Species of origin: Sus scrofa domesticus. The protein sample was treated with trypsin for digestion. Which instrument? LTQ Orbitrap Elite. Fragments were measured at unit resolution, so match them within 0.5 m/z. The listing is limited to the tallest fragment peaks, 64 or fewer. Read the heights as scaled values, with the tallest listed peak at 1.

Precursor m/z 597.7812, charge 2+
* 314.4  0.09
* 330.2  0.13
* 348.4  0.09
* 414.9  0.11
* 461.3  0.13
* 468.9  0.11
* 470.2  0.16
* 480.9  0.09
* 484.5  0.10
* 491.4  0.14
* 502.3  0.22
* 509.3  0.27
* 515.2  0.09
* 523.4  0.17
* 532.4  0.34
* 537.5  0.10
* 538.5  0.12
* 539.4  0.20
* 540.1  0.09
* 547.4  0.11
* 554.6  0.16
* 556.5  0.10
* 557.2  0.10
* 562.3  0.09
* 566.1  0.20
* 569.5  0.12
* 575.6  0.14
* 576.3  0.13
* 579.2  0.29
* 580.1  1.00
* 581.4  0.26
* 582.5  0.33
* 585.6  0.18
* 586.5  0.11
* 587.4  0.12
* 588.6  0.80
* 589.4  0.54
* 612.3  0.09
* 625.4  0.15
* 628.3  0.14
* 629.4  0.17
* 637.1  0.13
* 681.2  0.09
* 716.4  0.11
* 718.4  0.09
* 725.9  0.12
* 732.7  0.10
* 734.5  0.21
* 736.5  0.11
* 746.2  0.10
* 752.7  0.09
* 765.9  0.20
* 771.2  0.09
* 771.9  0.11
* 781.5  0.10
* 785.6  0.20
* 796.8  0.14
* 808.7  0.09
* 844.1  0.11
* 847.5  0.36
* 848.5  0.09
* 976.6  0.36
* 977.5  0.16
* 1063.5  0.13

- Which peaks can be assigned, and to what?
  348.4: y3 +ESL
461.3: y4 +I
736.5: y6 +M(+15.99)Q
330.2: b3 +TDL
734.5: b6 +EM(+15.99)Q
847.5: b7 +I
976.6: b8 +E
1063.5: b9 +S
716.4: b6-H2O
588.6: precursor-H2O++
848.5: b7 13C
977.5: b8 13C

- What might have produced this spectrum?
  TDLEM(+15.99)QIESL
Probability correct: 0.99

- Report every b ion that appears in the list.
  b3, b6, b7, b8 and b9.

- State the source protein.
  Keratin, type I cytoskeletal 10 (KRT10, I3LDS3), residues 279 to 288 (shared; other genes: 16).